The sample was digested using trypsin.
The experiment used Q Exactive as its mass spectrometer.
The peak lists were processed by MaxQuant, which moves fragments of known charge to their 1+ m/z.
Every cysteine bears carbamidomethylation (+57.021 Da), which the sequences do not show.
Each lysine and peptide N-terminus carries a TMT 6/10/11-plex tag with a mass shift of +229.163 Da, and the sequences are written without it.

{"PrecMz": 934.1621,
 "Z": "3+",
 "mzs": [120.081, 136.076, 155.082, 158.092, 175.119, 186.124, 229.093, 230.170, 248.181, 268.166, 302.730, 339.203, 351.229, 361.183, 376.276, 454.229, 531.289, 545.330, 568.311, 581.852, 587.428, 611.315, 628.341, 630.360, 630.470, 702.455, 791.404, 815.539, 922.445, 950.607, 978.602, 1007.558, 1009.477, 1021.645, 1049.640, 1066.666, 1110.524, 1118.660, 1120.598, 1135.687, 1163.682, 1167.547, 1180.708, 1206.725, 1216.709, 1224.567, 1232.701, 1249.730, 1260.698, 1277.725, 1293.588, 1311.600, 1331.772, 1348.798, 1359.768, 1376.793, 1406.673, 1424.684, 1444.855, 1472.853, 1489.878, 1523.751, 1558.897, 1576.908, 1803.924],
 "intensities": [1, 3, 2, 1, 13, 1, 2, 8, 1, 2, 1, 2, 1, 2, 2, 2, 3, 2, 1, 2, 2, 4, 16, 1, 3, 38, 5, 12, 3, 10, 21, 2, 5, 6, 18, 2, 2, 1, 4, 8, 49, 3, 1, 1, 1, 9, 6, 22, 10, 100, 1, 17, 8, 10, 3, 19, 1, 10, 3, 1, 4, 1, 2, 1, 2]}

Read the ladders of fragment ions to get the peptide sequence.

Taking the precursor at m/z 934.1621 with its charge of 3+, we get a neutral mass of 2799.464 Da.

Reading from the C-terminal end, the y series starts at water plus a proton (19.018):
y1 175.119: +156.101 = R
y? 361.183: +186.064 = maybe W, or A + D, or E + G; order not shown
y? 531.289: +170.106 = maybe A + V, or G + L/I; order not shown
y? 628.341: +97.052 = P
y? 791.404: +163.063 = Y
y? 922.445: +131.041 = M
y? 1110.524: +188.079 = maybe G + M, or S + T; order not shown
y? 1167.547: +57.023 = G
y? 1224.567: +57.020 = G
y? 1311.600: +87.033 = S
y? 1424.684: +113.084 = L/I
y? 1523.751: +99.067 = V
Difference between MH+ and the last y ion: 1276.72 = an unassigned stretch

Take a proton (1.007) as the start and read the b series from the N-terminus:
b1 587.428: +586.421 = K(+229.16) with the terminal +229.16
b2 702.455: +115.027 = D
b3 815.539: +113.084 = L/I
b4 978.602: +163.063 = Y
b5 1049.640: +71.038 = A
b6 1163.682: +114.042 = N
b7 1277.725: +114.043 = N
b8 1376.793: +99.068 = V
b9 1489.878: +113.085 = L/I
b10 1576.908: +87.030 = S

Result: KDLYANNVLSGG[188.079]MYP[170.106][186.064]R, incomplete where a mass is shown. I and L are not distinguished.

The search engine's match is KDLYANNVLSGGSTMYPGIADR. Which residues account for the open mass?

- ST: calculated 188.080, observed 188.079
- GI: calculated 170.106, observed 170.106
- AD: calculated 186.064, observed 186.064
Its calculated mass is 2799.463 Da, and the precursor gives 2799.464.

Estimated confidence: 98%
Fragment annotation:
136.076,immonium Y
155.082,internal PG
158.092,y1-NH3
175.119,y1
229.093,internal NN
230.170,whole tag
268.166,internal PGI
339.203,internal PGIA
361.183,y3
454.229,internal PGIAD
531.289,y5
587.428,b1
611.315,y6-NH3
628.341,y6
630.360,b7-H2O²⁺
702.455,b2
791.404,y7
815.539,b3
922.445,y8
950.607,a4
978.602,b4
1021.645,a5
1049.640,b5
1110.524,y10
1135.687,a6
1163.682,b6
1167.547,y11
1224.567,y12
1249.730,a7
1260.698,b7-NH3
1277.725,b7
1293.588,y13-H2O
1311.600,y13
1348.798,a8
1359.768,b8-NH3
1376.793,b8
1406.673,y14-H2O
1424.684,y14
1472.853,b9-NH3
1489.878,b9
1523.751,y15
1558.897,b10-H2O
1576.908,b10